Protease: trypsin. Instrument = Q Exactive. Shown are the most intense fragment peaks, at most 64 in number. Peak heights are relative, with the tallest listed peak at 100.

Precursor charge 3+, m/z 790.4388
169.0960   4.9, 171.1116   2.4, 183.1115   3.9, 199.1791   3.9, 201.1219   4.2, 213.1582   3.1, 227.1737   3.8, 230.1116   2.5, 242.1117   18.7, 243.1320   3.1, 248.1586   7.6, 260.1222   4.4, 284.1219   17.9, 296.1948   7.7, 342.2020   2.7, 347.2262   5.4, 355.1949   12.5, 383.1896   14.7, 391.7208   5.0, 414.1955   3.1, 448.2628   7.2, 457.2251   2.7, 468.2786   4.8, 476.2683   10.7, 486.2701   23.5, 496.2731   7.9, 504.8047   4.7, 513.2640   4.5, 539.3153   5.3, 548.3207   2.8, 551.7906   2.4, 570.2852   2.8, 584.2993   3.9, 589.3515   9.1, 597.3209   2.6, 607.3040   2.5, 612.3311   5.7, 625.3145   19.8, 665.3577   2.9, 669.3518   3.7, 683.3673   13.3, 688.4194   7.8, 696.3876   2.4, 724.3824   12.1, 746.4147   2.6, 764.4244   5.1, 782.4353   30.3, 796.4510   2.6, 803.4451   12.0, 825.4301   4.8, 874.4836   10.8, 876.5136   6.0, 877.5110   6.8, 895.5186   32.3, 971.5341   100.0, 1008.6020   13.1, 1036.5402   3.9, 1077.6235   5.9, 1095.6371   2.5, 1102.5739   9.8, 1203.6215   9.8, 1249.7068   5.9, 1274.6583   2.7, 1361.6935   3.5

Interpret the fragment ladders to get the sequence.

For precursor m/z 790.4388 and charge 3+: neutral mass 2368.295 Da.

The y-ion series, read from the C-terminus, with a start of 19.018 (water plus a proton):
y2 248.1586: +229.1408 = perhaps K + T (order unknown)
y3 347.2262: +99.0676 = V
y4 476.2683: +129.0421 = E
y5 589.3515: +113.0832 = L/I
y6 688.4194: +99.0679 = V
y7 803.4451: +115.0257 = D
y8 874.4836: +71.0385 = A
y9 971.5341: +97.0505 = P
y10 1102.5739: +131.0398 = M
y11 1203.6215: +101.0476 = T
y12 1274.6583: +71.0368 = A
y13 1361.6935: +87.0352 = S
From the end of the y ladder to the whole peptide (MH+): 1007.61 = unidentified residues

b ladder (N-terminus first), start = proton (1.007):
b2 171.1116: +170.1043 = perhaps A + V, or G + L/I (order unknown)
b4 355.1949: +184.0833 = perhaps P + S (order unknown)
b6 584.2993: +229.1044 = perhaps Q + T (order unknown)
b7 683.3673: +99.0680 = V
b8 782.4353: +99.0680 = V
b9 895.5186: +113.0833 = L/I
b10 1008.6020: +113.0834 = L/I
b11 1095.6371: +87.0351 = S

That gives [170.1043][184.0833][229.1044]VVLLSATMPADVLEV[229.1408]; these steps do not settle the rest. L = Leu or Ile.

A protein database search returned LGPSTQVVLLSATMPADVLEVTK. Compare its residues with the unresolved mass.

- LG: calculated 170.106, observed 170.1043
- PS: calculated 184.085, observed 184.0833
- TQ: calculated 229.106, observed 229.1044
- TK: calculated 229.143, observed 229.1408
Peptide mass: 2368.292 Da (calculated).

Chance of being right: 0.99
Fragment ions:
248.1586  y2
347.2262  y3
476.2683  y4
589.3515  y5
688.4194  y6
803.4451  y7
874.4836  y8
971.5341  y9
486.2701  y9++
1102.5739  y10
551.7906  y10++
1203.6215  y11
1274.6583  y12
1361.6935  y13
171.1116  b2
355.1949  b4
584.2993  b6
683.3673  b7
782.4353  b8
895.5186  b9
1008.6020  b10
1095.6371  b11
665.3577  b7-H2O
764.4244  b8-H2O
877.5110  b9-H2O
1077.6235  b11-H2O
1249.7068  b13-H2O
169.0960  int(PA)
183.1115  int(LS-H2O)
199.1791  int(LL-CO)
201.1219  int(LS)
213.1582  int(VL)
227.1737  int(LL)
230.1116  int(TQ)
242.1117  int(GPS)
243.1320  int(LE)
260.1222  int(SAT)
284.1219  int(PAD)
342.2020  int(VLE)
383.1896  int(PADV)
414.1955  int(PSTQ)
457.2251  int(DVLE)
496.2731  int(PADVL)
513.2640  int(PSTQV)
612.3311  int(PSTQVV)
625.3145  int(PADVLE)